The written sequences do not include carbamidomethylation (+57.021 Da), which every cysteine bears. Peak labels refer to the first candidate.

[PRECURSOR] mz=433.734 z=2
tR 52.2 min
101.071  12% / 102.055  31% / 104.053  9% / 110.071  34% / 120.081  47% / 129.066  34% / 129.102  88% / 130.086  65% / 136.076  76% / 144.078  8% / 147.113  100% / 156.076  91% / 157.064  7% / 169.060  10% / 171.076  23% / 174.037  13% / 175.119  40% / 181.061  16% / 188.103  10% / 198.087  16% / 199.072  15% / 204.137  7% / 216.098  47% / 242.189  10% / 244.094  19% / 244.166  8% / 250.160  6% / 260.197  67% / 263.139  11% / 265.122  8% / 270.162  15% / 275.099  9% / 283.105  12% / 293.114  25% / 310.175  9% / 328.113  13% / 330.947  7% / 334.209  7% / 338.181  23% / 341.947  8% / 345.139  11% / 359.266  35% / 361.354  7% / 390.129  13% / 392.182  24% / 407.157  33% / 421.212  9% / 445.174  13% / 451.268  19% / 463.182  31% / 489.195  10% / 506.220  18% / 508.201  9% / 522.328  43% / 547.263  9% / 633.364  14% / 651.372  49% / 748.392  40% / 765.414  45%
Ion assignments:
- 147.113: y1 +K
- 260.197: y2 +I
- 359.266: y3 +V
- 522.328: y4 +Y
- 651.372: y5 +E
- 765.414: y6 +N
- 216.098: b2 +TN
- 345.139: b3 +E
- 508.201: b4 +Y
- 129.102: y1-H2O
- 130.086: y1-NH3
- 242.189: y2-H2O
- 633.364: y5-H2O
- 748.392: y6-NH3
- 198.087: b2-H2O
- 199.072: b2-NH3
- 328.113: b3-NH3
- 188.103: a2
- 244.094: int(NE)
- 263.139: int(YV)
- 293.114: int(EY)
- 392.182: int(EYV)
- 407.157: int(NEY)
- 506.220: int(NEYV)
- 102.055: immonium E
- 136.076: immonium Y
Candidate sequences:
1. TNEYVIK [0.99]
Modified residues: none | Molecular formula: C39H63N9O13 | Monoisotopic mass: 865.4545 Da | Explained intensity: 61% | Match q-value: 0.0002 | Protein's organism: Saccharomyces cerevisiae | Measured neutral mass: 865.453 Da

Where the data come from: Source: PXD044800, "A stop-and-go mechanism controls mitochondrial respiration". Species of origin: Saccharomyces cerevisiae. Recorded for this sample: material: mitochondria. Cleaved with trypsin. Acquisition instrument: Orbitrap Exploris 480.